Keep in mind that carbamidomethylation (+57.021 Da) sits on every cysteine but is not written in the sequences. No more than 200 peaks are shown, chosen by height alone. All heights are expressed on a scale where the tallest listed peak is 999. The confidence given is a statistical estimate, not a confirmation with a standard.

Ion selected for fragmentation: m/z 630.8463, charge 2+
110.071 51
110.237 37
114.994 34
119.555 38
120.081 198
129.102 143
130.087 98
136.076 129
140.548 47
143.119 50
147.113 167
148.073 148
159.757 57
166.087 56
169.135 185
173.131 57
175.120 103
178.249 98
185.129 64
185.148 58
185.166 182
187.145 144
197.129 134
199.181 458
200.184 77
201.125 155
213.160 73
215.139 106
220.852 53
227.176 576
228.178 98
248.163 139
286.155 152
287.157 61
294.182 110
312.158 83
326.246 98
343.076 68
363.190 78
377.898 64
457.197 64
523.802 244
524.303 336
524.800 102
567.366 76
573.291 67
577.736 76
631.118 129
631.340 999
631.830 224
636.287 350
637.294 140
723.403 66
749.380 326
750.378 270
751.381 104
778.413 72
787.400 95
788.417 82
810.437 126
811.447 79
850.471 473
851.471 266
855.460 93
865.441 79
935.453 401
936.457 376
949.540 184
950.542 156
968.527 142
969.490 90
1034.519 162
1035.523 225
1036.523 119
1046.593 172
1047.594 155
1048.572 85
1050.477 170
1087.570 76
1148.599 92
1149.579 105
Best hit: LLVWLSADDTK
Conf.: confident, 99%
Elemental formula: C58H93N13O18 | Calculated monoisotopic mass: 1259.6762 Da | Precursor mass error: +1.5 ppm | Bond coverage: 7 of 10 | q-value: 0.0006 | Source protein: Tripeptidyl-peptidase 2 (tpp-2, Q09541) | Location: 1290-1300 | Residues whose order the peaks leave open: S6-D8
Fragment annotation: 147.113 [y1 +K], 248.163 [y2 +T], 363.190 [y3 +D], 636.287 [y6 +SAD], 749.380 [y7 +L], 935.453 [y8 +W], 1034.519 [y9 +V], 227.176 [b2 +LL], 326.246 [b3 +V], 129.102 [y1-18], 130.087 [y1-17], 199.181 [a2], 200.184 [a2+i], 228.178 [b2+i], 637.294 [y6+i], 750.378 [y7+i], 751.381 [y7+2i], 936.457 [y8+i]

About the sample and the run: Sample from Caenorhabditis elegans. Recorded for this sample: material: whole body; genotype: wild type; treatment: Pseudomonas lurida MYb11; time: 12 h post L4 (young adult); medium: peptone-free medium plates. Peptides were produced with trypsin as the protease. Which instrument and fragmentation? Orbitrap Fusion Lumos and HCD.